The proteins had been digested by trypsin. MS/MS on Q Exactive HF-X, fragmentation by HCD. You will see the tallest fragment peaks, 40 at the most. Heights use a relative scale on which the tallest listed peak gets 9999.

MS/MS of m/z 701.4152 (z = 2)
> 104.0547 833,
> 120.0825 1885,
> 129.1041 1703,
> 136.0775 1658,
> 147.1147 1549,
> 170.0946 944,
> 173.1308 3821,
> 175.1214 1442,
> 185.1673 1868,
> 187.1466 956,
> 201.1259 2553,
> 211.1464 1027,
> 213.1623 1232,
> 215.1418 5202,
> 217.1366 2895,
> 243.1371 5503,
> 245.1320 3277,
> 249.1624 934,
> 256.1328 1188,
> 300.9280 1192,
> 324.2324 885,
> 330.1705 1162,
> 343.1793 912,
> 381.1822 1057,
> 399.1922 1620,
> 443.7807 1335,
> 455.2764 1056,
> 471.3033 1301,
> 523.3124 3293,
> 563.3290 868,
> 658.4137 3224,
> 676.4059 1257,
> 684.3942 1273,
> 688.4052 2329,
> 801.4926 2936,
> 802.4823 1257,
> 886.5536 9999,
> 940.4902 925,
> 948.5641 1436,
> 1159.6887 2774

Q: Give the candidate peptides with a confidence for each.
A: LESSVPIIMLTAK
Confidence: very high

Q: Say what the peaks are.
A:
| m/z | ion |
|---|---|
| 104.0547 | M immonium |
| 129.1041 | y1-18 |
| 147.1147 | y1 |
| 201.1259 | y2-17 |
| 211.1464 | int. PI |
| 215.1418 | a2 |
| 243.1371 | b2 |
| 324.2324 | int. PII |
| 330.1705 | b3 |
| 399.1922 | b4-18 |
| 443.7807 | y8(2+) |
| 455.2764 | int. PIIM |
| 471.3033 | int. IIML |
| 563.3290 | y5 |
| 886.5536 | y8 |
| 1159.6887 | y11 |

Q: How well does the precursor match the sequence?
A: With a calculated m/z of 701.4047, the error comes to +14.9 ppm.

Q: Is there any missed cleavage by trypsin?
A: None.

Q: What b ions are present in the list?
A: b2 and b3.

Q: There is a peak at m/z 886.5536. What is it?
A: The ion y8 accounts for m/z 886.5536: the last 8 residues (PIIMLTAK), charge 1+.